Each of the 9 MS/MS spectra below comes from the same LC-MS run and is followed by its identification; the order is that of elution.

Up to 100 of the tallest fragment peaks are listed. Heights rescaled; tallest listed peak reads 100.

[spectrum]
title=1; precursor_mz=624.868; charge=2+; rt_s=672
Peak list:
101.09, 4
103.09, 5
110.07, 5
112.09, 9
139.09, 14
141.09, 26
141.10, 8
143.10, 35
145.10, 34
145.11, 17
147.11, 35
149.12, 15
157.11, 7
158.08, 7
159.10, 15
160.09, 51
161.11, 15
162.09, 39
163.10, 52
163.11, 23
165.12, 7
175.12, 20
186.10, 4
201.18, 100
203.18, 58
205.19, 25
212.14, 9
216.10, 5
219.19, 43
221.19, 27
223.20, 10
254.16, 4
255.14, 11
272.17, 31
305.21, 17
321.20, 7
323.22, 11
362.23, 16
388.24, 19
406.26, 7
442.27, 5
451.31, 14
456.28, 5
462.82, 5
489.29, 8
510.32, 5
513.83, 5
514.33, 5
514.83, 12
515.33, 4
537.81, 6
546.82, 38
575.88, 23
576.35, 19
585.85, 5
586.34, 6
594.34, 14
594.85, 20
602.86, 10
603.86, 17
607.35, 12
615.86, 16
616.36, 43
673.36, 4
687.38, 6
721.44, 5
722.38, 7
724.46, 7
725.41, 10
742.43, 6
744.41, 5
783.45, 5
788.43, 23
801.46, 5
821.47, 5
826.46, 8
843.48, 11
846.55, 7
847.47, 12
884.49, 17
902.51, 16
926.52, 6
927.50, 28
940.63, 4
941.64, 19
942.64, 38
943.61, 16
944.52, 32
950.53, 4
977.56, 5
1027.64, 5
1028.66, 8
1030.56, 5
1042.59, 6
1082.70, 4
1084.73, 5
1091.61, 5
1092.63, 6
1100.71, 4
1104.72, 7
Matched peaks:
- 175.12: y1+
- 272.17: y2+
- 742.43: y6+
- 843.48: y7+
- 406.26: b1+
- 594.34: b3+
- 821.47: b5+
- 977.56: b6+
- 489.29: b6++
- 537.81: b7++
- 157.11: y1-H2O+
- 254.16: y2-H2O+
- 255.14: y2-NH3+
- 510.32: y4-NH3+
- 725.41: y6-NH3+
- 826.46: y7-NH3+
- 615.86: p-H2O++
- 616.36: p-NH3++
- 112.09: R-NH3 immonium
ID: [+304.2054]-TTSQVRPR
Confidence: fairly confident

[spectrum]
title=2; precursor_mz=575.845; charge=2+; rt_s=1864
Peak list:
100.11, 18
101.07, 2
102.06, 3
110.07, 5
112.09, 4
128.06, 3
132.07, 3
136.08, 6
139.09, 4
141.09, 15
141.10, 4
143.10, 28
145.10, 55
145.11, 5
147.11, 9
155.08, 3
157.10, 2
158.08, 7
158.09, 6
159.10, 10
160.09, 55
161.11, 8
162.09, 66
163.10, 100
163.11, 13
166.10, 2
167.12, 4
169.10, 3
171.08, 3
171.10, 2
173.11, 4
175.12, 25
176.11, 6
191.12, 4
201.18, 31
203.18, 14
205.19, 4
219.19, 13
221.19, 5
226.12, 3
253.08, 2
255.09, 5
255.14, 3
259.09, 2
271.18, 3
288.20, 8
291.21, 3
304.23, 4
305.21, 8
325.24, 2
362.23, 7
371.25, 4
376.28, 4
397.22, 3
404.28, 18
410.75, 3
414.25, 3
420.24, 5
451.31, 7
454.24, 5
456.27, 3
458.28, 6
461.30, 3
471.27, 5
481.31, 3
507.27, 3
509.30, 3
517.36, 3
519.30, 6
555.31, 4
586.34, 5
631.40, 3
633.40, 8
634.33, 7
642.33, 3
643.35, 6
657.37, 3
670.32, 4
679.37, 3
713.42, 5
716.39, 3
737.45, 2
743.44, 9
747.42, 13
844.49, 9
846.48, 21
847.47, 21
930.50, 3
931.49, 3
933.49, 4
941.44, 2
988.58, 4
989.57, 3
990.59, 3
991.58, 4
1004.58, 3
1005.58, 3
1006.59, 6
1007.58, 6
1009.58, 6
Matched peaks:
- 175.12: y1+
- 414.25: y4+
- 471.27: y5+
- 634.33: y6+
- 747.42: y7+
- 404.28: b1+
- 517.36: b2+
- 737.45: b4+
- 158.09: y1-NH3+
- 397.22: y4-NH3+
- 454.24: y5-NH3+
- 376.28: a1+
- 112.09: R-NH3 immonium
- 136.08: Y immonium
ID: [+304.2054]-VIYGPAAR
Confidence: fairly confident
Protein match: Ectonucleotide pyrophosphatase/phosphodiesterase family member 1 (ENPP1, P22413)
Protein positions: 449-456

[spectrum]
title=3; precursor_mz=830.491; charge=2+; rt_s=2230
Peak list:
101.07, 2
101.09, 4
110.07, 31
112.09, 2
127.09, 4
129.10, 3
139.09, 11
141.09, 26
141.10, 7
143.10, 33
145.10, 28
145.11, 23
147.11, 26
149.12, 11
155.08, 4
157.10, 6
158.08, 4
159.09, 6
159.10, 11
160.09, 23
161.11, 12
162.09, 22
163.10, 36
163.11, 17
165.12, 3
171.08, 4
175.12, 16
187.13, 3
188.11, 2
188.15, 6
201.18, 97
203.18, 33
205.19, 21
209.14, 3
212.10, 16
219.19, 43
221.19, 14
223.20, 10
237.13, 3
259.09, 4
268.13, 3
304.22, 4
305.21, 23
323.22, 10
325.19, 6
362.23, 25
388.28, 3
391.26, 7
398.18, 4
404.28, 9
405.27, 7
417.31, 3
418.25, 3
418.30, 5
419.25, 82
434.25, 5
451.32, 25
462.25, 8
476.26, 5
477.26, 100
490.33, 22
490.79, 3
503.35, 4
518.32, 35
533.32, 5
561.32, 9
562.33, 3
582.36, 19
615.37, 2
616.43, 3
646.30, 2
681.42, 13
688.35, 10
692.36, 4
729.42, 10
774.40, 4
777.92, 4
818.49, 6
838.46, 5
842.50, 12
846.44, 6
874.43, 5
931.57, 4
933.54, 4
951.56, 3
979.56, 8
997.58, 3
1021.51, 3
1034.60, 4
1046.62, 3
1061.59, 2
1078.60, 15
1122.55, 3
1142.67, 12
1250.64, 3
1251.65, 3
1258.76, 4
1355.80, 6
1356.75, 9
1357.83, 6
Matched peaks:
- 451.32: y1+
- 582.36: y2+
- 681.42: y3+
- 931.57: y5+
- 1142.67: y7+
- 419.25: b1+
- 518.32: b2+
- 615.37: b3+
- 729.42: b4+
- 842.50: b5+
- 979.56: b6+
- 1061.59: b7-NH3+
- 391.26: a1+
- 325.19: PNL internal
- 462.25: PNLH internal
- 692.36: PNLHVM internal
- 110.07: H immonium
- 305.21: cleaved tag
ID: [+304.2054]-NVPNLHVMK[+304.2054]
Confidence: confident

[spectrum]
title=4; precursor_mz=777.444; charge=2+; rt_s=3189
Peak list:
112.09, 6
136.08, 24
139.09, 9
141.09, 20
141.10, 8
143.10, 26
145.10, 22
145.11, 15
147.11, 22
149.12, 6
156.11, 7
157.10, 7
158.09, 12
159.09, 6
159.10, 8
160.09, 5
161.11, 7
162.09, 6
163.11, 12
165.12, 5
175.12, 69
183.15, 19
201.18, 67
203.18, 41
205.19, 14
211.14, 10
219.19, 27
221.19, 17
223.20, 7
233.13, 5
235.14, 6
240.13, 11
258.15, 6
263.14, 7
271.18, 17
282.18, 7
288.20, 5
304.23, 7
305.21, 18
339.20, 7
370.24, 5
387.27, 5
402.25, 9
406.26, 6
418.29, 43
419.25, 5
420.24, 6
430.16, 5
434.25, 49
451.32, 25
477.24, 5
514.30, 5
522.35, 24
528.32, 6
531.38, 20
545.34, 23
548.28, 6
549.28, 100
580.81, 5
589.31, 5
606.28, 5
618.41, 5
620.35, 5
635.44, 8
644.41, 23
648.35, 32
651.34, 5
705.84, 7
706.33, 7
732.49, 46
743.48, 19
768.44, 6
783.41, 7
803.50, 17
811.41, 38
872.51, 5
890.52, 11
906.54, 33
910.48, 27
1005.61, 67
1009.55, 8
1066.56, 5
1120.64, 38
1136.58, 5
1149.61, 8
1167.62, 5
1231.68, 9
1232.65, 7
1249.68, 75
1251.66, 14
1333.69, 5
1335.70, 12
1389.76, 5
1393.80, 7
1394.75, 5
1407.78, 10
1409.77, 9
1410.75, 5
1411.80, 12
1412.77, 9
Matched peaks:
- 175.12: y1+
- 288.20: y2+
- 387.27: y3+
- 545.34: y5+
- 644.41: y6+
- 743.48: y7+
- 906.54: y8+
- 1005.61: y9+
- 1120.64: y10+
- 434.25: b1+
- 549.28: b2+
- 648.35: b3+
- 811.41: b4+
- 910.48: b5+
- 1009.55: b6+
- 1066.56: b7+
- 1167.62: b8+
- 158.09: y1-NH3+
- 271.18: y2-NH3+
- 370.24: y3-NH3+
- 528.32: y5-NH3+
- 1149.61: b8-H2O+
- 406.26: a1+
- 620.35: a3+
- 783.41: a4+
- 768.44: p-H2O++
- 157.10: VG internal
- 235.14: VY-CO internal
- 240.13: VGT-H2O internal
- 258.15: VGT internal
- 263.14: VY internal
- 477.24: DVYV internal
- 112.09: R-NH3 immonium
- 136.08: Y immonium
- 305.21: cleaved tag
ID: [+304.2054]-EDVYVVGTVLR
Confidence: confident
Protein match: C4b-binding protein alpha chain (C4BPA, P04003)
Protein positions: 319-329

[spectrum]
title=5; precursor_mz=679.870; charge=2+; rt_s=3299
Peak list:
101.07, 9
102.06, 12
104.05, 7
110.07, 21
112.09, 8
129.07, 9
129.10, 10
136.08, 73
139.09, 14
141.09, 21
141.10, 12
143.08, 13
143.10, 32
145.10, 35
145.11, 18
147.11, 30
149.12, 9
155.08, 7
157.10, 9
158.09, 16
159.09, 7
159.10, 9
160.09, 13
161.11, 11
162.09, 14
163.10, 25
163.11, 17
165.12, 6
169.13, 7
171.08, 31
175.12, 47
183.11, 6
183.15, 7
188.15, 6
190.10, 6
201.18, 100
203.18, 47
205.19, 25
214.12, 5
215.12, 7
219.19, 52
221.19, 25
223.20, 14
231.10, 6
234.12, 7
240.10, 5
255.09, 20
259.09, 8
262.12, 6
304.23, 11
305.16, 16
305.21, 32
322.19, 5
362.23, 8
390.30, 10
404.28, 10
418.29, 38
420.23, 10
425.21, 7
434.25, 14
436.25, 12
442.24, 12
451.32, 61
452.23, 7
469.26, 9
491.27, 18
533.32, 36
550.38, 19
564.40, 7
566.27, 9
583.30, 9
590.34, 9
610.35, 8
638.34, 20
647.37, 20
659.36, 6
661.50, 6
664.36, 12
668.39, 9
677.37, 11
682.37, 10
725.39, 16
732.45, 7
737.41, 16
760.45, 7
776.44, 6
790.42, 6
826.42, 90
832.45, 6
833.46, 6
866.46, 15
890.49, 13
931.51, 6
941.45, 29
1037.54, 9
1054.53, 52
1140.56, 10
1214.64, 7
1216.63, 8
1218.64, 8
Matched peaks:
- 175.12: y1+
- 322.19: y2+
- 469.26: y3+
- 583.30: y4+
- 682.37: y5+
- 826.42: y7+
- 941.45: y8+
- 418.29: b1+
- 533.32: b2+
- 590.34: b3+
- 677.37: b4+
- 776.44: b5+
- 890.49: b6+
- 1037.54: b7+
- 158.09: y1-NH3+
- 305.16: y2-NH3+
- 452.23: y3-NH3+
- 566.27: y4-NH3+
- 659.36: b4-H2O+
- 390.30: a1+
- 112.09: R-NH3 immonium
ID: [+304.2054]-LDGSVNFFR
Confidence: confident
Protein match: Angiopoietin-related protein 2 (ANGPTL2, Q9UKU9)
Protein positions: 323-331

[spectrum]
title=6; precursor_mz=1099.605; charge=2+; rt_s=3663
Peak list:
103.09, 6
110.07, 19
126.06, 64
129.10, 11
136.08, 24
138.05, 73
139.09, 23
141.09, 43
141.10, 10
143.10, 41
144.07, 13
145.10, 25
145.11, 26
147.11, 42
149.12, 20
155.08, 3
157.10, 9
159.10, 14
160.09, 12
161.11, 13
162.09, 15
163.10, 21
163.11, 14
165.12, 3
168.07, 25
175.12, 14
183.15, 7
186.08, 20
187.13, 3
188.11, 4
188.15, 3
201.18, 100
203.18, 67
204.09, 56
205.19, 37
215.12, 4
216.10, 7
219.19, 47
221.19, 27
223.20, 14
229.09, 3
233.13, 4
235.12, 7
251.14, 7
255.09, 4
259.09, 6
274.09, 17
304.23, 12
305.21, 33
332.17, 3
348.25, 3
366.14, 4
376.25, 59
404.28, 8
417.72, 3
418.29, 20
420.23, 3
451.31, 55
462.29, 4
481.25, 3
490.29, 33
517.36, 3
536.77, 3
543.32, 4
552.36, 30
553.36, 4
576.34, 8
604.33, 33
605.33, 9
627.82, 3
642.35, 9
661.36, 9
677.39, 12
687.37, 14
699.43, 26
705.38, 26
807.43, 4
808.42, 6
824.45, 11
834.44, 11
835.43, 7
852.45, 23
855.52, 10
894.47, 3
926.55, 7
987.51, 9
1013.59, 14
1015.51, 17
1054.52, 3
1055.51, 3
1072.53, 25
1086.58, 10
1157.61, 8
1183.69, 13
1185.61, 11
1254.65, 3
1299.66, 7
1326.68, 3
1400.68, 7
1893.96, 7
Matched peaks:
- 451.31: y1+
- 552.36: y2+
- 699.43: y3+
- 855.52: y5+
- 926.55: y6+
- 1013.59: y7+
- 1183.69: y9+
- 376.25: b1+
- 490.29: b2+
- 604.33: b3+
- 705.38: b4+
- 852.45: b5+
- 1015.51: b6+
- 1072.53: b7+
- 1185.61: b8+
- 687.37: b4-H2O+
- 834.44: b5-H2O+
- 835.43: b5-NH3+
- 1054.52: b7-H2O+
- 1055.51: b7-NH3+
- 1254.65: b9-H2O+
- 348.25: a1+
- 462.29: a2+
- 576.34: a3+
- 677.39: a4+
- 824.45: a5+
- 987.51: a6+
- 216.10: SAG internal
- 136.08: Y immonium
- 305.21: cleaved tag
ID: [+304.2054]-ANNTFYGLSAGVFTK[+304.2054]
Confidence: confident
Protein match: Aldehyde dehydrogenase 1A1 (ALDH1A1, P00352)
Protein positions: 421-435

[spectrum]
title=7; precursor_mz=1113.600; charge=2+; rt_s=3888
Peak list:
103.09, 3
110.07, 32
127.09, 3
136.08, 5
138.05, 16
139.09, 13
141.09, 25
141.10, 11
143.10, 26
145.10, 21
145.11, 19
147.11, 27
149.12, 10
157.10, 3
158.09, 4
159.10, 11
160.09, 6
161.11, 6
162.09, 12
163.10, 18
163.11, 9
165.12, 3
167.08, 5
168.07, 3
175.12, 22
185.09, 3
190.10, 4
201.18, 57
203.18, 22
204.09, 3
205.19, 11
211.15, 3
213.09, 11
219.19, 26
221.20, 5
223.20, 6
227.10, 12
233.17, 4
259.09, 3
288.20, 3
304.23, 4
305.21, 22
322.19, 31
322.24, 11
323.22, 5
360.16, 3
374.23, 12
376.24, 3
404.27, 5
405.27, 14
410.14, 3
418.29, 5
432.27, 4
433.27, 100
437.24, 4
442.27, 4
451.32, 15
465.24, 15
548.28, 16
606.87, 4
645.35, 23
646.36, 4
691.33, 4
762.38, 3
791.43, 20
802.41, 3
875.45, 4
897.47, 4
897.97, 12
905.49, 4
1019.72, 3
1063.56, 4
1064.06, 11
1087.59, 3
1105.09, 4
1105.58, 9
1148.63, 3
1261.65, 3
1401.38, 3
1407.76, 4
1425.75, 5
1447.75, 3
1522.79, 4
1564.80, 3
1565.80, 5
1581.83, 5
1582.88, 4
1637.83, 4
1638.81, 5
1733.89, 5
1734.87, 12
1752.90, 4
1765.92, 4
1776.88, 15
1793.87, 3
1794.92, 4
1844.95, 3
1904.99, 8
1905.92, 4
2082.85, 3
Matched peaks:
- 175.12: y1+
- 322.19: y2+
- 548.28: y4+
- 1087.59: y10+
- 1581.83: y14+
- 791.43: y14++
- 897.47: y16++
- 433.27: b1+
- 645.35: b3+
- 905.49: b5+
- 1904.99: b15+
- 158.09: y1-NH3+
- 1564.80: y14-NH3+
- 1776.88: y16-NH3+
- 405.27: a1+
- 1105.09: p-NH3++
- 305.21: cleaved tag
- 1105.58: p-NH3++ M+1
- 1565.80: y14-NH3+ M+1
ID: [+304.2054]-QPDFISFGLVGGRPEFR
Confidence: fairly confident
Protein match: Basement membrane-specific heparan sulfate proteoglycan core protein (HSPG2, P98160)
Protein positions: 3720-3736

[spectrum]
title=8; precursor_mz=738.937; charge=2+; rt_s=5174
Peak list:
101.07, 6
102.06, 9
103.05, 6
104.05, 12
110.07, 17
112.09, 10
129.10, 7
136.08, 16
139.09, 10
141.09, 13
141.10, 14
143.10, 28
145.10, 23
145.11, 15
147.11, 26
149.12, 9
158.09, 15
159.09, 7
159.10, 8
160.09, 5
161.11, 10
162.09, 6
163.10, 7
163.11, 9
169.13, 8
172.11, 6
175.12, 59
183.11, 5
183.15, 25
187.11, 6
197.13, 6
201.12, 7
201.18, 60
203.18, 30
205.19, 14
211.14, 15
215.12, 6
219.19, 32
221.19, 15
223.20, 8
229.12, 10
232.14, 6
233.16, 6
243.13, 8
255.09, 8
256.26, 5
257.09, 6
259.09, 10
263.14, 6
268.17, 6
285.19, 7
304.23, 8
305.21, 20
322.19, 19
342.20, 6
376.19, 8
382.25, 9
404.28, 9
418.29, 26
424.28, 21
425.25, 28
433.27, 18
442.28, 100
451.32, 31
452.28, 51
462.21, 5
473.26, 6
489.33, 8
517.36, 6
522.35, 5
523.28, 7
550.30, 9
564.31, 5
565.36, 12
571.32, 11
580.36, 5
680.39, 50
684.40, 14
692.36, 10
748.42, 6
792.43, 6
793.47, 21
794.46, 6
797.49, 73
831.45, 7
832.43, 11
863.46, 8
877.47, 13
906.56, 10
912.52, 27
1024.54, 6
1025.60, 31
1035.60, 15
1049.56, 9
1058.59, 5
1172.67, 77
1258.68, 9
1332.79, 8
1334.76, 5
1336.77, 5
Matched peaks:
- 175.12: y1+
- 232.14: y2+
- 442.28: y4+
- 571.32: y5+
- 684.40: y6+
- 797.49: y7+
- 912.52: y8+
- 1025.60: y9+
- 452.28: b1+
- 565.36: b2+
- 680.39: b3+
- 793.47: b4+
- 906.56: b5+
- 1035.60: b6+
- 158.09: y1-NH3+
- 215.12: y2-NH3+
- 425.25: y4-NH3+
- 424.28: a1+
- 268.17: PLG internal
- 342.20: LDL internal
- 102.06: E immonium
- 112.09: R-NH3 immonium
ID: [+304.2054]-FLDLLEPLGR
Confidence: confident
Protein match: Spectrin beta chain, erythrocytic (SPTB, P11277)
Protein positions: 1460-1469

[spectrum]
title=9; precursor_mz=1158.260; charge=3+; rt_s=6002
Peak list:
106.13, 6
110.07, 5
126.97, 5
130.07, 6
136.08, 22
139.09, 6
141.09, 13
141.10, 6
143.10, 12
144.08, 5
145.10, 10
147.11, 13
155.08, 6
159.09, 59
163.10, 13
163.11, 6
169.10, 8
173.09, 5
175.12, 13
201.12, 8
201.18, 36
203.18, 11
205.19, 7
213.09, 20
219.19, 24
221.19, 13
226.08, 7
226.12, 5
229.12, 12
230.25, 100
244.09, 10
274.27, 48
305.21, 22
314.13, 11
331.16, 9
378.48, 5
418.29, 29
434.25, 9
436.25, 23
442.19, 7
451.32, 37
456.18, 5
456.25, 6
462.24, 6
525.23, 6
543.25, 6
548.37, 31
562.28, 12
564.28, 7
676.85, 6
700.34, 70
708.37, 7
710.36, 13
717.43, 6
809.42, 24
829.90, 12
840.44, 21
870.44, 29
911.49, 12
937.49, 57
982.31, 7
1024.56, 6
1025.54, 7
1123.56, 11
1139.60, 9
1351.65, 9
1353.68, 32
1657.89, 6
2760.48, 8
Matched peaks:
- 175.12: y1+
- 700.34: y6+
- 870.44: y8+
- 1353.68: y12+
- 434.25: b1+
- 710.36: b3+
- 809.42: b4+
- 937.49: b5+
- 1123.56: b6+
- 1657.89: b11-NH3+
- 314.13: PDT internal
- 331.16: TQT internal
- 442.19: PDTQ internal
- 159.09: W immonium
- 305.21: cleaved tag
ID: [+304.2054]-EEFVQWVELLPDTQTPSWLGLPNNAER
Confidence: fairly confident
Protein match: Cytoplasmic dynein 1 heavy chain 1 (DYNC1H1, Q14204)
Protein positions: 4303-4329

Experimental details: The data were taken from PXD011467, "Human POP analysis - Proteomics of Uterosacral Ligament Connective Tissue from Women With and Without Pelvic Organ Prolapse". The sample analysed here came from Homo sapiens. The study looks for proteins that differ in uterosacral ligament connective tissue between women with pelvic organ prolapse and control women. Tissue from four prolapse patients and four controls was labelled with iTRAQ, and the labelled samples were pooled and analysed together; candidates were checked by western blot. The sample: material: uterosacral ligament connective tissue. Digestion of the proteins employed trypsin. Data were collected on Q Exactive.